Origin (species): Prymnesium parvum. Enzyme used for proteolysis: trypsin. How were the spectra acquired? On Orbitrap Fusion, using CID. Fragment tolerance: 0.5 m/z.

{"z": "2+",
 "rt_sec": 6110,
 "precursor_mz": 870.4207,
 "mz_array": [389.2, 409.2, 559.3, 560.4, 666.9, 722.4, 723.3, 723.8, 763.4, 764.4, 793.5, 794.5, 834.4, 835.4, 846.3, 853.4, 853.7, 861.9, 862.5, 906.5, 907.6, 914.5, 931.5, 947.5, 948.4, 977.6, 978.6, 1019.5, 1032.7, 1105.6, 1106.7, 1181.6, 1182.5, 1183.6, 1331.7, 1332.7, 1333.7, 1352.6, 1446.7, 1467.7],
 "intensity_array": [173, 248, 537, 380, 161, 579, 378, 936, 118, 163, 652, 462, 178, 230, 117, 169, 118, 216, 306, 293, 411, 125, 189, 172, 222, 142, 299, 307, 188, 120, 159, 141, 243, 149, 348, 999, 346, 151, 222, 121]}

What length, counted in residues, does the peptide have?
It contains 15 residues.

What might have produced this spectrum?
YMNPEQALAYGIVDR
Match confidence: 99%

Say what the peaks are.
y3 at 389.2; b3 at 409.2; y5 at 559.3; y6 at 722.4; y13^2 at 723.8; b6 at 763.4; y7 at 793.5; b7 at 834.4; y8 at 906.5; b8 at 947.5; y9 at 977.6; y10 at 1105.6; b10 at 1181.6; y12 at 1331.7

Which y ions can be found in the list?
y3, y5, y6, y7, y8, y9, y10, y12 and y13.

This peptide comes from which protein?
ATP-dependent Clp protease proteolytic subunit (AB1Y20_019818, A0AB34JVQ2), residues 224 to 238.

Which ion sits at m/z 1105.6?
m/z 1105.6: y10, the last 10 residues (QALAYGIVDR), charge 1+.

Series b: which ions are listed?
b3, b6, b7, b8 and b10.